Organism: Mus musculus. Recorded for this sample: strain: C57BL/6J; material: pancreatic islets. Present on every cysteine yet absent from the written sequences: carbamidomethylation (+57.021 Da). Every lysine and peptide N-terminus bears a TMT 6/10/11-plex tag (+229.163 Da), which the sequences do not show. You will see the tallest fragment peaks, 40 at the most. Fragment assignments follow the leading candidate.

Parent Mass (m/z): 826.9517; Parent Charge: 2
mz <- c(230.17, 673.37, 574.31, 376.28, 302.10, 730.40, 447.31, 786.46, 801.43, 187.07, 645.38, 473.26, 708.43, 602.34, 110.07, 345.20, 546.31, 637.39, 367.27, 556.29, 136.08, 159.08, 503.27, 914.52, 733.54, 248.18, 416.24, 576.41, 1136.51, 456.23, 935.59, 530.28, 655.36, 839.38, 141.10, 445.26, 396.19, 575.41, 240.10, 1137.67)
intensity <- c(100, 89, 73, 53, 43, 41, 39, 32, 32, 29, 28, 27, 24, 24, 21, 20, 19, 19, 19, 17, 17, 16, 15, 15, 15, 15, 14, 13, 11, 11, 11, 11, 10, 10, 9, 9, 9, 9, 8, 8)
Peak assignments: nothing assigned
Proposed sequence: unidentified